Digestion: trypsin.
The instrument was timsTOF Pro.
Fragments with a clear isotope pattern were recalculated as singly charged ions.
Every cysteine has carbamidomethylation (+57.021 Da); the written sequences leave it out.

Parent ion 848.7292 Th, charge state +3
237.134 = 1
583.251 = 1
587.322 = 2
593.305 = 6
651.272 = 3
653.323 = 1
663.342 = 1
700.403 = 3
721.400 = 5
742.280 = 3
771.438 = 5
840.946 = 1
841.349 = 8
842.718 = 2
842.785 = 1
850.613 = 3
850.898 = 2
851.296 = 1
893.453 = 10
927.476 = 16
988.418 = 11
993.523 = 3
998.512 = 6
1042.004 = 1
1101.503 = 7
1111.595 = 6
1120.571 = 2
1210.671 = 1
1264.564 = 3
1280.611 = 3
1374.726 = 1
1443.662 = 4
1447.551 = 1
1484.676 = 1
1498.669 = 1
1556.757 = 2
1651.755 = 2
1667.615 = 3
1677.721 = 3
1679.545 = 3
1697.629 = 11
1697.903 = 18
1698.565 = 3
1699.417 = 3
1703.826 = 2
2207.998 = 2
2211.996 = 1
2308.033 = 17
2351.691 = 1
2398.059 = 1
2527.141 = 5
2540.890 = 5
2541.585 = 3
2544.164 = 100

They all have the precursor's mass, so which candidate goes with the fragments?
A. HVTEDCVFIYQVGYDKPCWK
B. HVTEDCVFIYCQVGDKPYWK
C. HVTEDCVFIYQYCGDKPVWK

Answer: B

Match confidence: 99%
Annotated peaks: 237.134: b2; 593.305: y4; 721.400: y5; 742.280: b6; 841.349: b7; 842.718: p-H2O+++; 893.453: y7; 988.418: b8; 1101.503: b9; 1120.571: y9; 1264.564: b10; 1280.611: y10; 1443.662: y11; 1556.757: y12; 1703.826: y13; 2211.996: b18; 2308.033: y18; 2398.059: b19; 2544.164: p